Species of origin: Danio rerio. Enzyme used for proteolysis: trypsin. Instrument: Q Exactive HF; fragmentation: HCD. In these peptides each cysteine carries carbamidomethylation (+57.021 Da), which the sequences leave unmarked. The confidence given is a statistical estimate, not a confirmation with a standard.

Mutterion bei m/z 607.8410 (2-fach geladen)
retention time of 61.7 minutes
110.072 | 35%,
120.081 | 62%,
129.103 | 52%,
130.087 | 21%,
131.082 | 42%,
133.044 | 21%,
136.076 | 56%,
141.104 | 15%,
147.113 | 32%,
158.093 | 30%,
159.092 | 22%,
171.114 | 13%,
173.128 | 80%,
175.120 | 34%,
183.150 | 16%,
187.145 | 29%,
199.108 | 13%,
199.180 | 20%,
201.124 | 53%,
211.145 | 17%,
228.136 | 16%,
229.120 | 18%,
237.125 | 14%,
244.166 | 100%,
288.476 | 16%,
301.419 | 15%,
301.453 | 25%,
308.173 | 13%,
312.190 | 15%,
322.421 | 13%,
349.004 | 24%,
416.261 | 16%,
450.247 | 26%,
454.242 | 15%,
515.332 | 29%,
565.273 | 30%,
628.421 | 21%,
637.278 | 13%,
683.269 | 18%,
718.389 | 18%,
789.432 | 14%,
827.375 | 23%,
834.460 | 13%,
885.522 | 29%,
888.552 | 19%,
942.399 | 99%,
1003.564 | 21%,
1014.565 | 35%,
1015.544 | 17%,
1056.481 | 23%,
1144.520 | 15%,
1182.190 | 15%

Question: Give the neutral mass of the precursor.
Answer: 1213.667 Da = 2 × (m/z − 1.00728).

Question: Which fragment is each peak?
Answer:
m/z 175.120: y1
m/z 416.261: y3
m/z 515.332: y4
m/z 628.421: y5
m/z 885.522: y7
m/z 1014.565: y8
m/z 201.124: b2
m/z 158.093: y1-NH3
m/z 173.128: a2

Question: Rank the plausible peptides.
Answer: SLEEQLVQLR (confidence 99%)

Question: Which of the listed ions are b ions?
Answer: b2.

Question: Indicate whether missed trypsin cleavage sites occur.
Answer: Zero.

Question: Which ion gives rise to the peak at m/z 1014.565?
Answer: m/z 1014.565 = y8; the last 8 residues (EEQLVQLR), charge 1+.

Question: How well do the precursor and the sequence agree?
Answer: Theory gives m/z 607.8406; the error is then +0.7 ppm.